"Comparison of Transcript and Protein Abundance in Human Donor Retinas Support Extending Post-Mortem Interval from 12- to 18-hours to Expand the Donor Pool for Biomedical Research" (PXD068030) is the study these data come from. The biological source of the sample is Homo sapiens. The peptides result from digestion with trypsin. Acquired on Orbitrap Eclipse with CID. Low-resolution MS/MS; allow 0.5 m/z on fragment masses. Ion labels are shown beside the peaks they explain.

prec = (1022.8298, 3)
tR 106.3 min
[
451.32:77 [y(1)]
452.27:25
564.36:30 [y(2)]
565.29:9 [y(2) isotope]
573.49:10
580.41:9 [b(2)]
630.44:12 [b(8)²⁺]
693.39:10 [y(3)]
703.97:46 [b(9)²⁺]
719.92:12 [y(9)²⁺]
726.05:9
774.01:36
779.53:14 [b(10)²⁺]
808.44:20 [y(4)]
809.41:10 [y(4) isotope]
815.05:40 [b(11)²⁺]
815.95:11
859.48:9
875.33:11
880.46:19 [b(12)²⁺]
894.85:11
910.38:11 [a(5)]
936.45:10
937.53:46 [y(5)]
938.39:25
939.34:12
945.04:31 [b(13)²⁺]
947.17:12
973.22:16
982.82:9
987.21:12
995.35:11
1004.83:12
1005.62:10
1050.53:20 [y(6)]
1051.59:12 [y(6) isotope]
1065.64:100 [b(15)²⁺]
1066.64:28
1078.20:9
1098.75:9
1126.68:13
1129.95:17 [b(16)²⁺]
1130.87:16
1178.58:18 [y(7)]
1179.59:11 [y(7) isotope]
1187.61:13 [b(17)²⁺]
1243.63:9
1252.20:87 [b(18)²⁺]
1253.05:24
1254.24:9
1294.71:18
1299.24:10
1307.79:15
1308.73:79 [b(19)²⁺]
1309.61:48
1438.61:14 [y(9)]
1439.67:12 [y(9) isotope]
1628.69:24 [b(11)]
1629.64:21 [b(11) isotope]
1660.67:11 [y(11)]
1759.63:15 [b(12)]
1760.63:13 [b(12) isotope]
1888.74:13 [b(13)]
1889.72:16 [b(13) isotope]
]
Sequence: (+304.21)-FQQDDAHIFC(+47.98)AMEQIEDEIK(+304.21)
ID confidence: 90%
Theoretical neutral mass: 3065.4607 Da | Precursor mass error: +2.2 ppm | Intensity explained: 66% | Protein match: Threonine--tRNA ligase 1, cytoplasmic (TARS1, P26639) | Location: 458-477 | Protein's organism: Homo sapiens